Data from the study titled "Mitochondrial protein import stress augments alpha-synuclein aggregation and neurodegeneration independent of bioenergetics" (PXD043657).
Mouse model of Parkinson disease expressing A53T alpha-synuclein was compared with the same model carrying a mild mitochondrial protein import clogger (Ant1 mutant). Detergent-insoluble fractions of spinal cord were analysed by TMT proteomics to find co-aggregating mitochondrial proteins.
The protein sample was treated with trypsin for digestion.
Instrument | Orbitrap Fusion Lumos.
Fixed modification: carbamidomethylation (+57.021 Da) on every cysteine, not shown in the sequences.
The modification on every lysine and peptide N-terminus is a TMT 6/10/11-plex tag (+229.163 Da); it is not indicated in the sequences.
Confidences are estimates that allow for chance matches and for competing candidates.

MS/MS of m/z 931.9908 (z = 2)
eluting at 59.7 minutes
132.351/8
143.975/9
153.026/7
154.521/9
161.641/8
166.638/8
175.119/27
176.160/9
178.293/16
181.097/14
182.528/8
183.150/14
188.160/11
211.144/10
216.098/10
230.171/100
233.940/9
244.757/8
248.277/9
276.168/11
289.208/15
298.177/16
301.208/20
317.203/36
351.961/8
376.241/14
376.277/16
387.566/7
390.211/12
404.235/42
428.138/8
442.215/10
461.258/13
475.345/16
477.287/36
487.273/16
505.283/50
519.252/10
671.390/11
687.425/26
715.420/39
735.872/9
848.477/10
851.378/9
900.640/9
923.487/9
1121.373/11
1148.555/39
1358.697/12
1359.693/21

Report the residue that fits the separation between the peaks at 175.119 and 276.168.
The match is threonine (T): gap 101.049, residue mass 101.048.

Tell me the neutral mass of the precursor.
1861.967 Da. Working: subtract the proton mass 1.00728 from the m/z, then multiply by 2.

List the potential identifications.
  SSTPLPTVSSSAENTR, near certain, 99%

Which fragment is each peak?
175.119 (y1); 183.150 (int(PL-CO)); 211.144 (int(PL)); 216.098 (int(NT)); 230.171 (cleaved tag); 276.168 (y2); 289.208 (a1); 298.177 (int(PTV)); 317.203 (b1); 376.241 (a2); 390.211 (y3); 404.235 (b2); 477.287 (a3); 487.273 (b3-H2O); 505.283 (b3); 519.252 (y4); 687.425 (a5); 715.420 (b5); 1148.555 (y11); 1358.697 (y13)

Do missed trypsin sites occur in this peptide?
There are none.